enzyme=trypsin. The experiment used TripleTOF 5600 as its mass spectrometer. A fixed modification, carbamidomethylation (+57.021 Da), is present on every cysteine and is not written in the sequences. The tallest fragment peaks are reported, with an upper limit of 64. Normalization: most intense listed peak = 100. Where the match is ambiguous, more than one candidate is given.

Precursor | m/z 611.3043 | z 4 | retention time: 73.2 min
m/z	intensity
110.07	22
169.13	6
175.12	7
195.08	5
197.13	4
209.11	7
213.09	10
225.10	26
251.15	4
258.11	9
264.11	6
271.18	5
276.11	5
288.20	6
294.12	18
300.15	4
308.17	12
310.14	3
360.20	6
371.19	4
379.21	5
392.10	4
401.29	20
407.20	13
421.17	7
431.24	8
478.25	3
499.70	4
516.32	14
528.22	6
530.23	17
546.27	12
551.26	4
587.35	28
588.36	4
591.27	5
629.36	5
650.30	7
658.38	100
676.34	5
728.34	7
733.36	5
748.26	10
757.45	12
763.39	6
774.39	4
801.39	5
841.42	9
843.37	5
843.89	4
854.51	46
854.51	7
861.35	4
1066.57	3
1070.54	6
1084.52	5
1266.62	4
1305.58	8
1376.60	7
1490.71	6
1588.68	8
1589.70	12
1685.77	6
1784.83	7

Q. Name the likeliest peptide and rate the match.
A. SHS[Phospho]IAGDLHGIHAPDPVAADILR
Match confidence: good

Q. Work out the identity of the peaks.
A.
- imm(H), 110.07
- y1+, 175.12
- internal-PD, 213.09
- b2+, 225.10
- internal-LH, 251.15
- internal-AAD, 258.11
- y2-NH3+, 271.18
- y2+, 288.20
- b3-H3PO4+, 294.12
- internal-ADI, 300.15
- internal-LHG, 308.17
- internal-PDP, 310.14
- b3+, 392.10
- y3+, 401.29
- b4-H3PO4+, 407.20
- b9++, 499.70
- y4+, 516.32
- b10++, 528.22
- b15+++, 530.23
- y5+, 587.35
- b7-H3PO4+, 650.30
- y6+, 658.38
- b14-H2O++, 728.34
- b7+, 748.26
- y7+, 757.45
- b8-H3PO4+, 763.39
- b16++, 843.37
- y8+, 854.51
- b8+, 861.35
- y10+, 1066.57
- b11-H3PO4+, 1070.54
- b12+, 1305.58
- b13+, 1376.60
- b15-H3PO4+, 1490.71
- b15+, 1588.68
- b16+, 1685.77
- b17+, 1784.83

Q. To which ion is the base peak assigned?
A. Ion y6+ is the peak at m/z 658.38: the last 6 residues (AADILR), charge 1+.

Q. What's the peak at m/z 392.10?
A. m/z 392.10 is identified as b3+, representing the first 3 residues (SHS), charge 1+.

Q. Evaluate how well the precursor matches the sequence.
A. Against the calculated m/z of 611.3036, the error is +1.2 ppm.

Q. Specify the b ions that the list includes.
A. b2, b3, b7, b8, b9, b10, b12, b13, b15, b16 and b17.